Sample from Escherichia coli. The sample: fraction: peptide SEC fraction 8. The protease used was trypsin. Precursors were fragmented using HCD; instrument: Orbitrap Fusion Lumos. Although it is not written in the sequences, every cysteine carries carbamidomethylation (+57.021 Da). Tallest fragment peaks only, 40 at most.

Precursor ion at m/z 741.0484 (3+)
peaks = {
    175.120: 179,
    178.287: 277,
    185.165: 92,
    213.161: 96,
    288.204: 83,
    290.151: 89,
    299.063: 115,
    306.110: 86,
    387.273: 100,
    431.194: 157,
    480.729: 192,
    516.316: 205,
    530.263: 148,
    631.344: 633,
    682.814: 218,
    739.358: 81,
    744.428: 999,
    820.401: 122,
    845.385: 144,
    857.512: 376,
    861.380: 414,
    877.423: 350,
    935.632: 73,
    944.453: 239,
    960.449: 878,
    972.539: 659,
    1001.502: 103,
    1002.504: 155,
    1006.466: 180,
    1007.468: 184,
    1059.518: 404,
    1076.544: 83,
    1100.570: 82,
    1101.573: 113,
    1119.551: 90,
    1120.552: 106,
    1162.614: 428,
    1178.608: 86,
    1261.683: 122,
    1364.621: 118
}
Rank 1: M(+15.99)VEREEAVVW(+3.99)DILDEVIR
Confidence: 0.90
Mods: oxidation on M1 and oxidation to kynurenine on W10
Monoisotopic mass: 2220.1096 Da
Intensity explained: 73%
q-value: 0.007
Taxon: Escherichia coli
Stretches of unproven order: M1-A7
Annotation: 175.120 y1 | 185.165 int(VI-CO) | 213.161 int(VI) | 288.204 y2 | 290.151 int(VW(+3.99)) | 306.110 int(W(+3.99)D) | 387.273 y3 | 431.194 b7++ | 480.729 b8++ | 516.316 y4 | 530.263 b9++ | 631.344 y5 | 682.814 b11++ | 739.358 b12++ | 744.428 y6 | 857.512 y7 | 861.380 b7 | 960.449 b8 | 972.539 y8 | 1059.518 b9 | 1162.614 y9 | 1261.683 y10 | 1364.621 b11